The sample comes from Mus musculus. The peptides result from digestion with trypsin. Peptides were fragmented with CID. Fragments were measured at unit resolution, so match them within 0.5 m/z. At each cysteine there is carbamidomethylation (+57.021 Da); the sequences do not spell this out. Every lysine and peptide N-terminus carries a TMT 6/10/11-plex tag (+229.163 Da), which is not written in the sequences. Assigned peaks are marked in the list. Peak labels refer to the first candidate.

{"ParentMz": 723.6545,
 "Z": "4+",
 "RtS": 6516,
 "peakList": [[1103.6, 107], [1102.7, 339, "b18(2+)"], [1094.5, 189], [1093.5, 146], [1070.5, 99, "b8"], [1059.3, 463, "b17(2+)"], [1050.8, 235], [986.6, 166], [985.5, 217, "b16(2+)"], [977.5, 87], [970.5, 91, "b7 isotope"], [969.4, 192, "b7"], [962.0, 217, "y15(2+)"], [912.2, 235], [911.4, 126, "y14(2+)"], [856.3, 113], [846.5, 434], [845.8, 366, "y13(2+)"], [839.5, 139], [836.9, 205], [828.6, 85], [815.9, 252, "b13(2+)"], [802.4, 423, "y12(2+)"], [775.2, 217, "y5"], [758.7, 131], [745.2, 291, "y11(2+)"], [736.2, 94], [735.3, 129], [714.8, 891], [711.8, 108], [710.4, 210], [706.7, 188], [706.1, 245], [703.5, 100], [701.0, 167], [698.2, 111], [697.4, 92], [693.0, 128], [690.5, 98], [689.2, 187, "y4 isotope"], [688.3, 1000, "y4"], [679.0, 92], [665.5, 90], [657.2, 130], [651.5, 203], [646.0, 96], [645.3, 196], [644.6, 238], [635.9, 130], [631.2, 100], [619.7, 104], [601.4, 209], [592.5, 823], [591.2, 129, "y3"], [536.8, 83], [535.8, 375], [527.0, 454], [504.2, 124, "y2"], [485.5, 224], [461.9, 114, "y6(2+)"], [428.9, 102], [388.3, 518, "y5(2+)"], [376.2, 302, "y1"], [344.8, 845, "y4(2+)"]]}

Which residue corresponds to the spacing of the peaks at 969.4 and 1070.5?
The residue mass of threonine (T) is 101.0, which matches the gap of 101.1.

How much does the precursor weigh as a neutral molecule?
A neutral mass of 2890.589 Da follows from (m/z − 1.00728) × 4.

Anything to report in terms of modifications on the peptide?
No, none to report.

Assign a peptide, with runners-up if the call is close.
LLSSLLLTMSNNNPELFSPSQK (confidence 99%)

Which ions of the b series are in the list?
b7, b8, b13, b16, b17 and b18.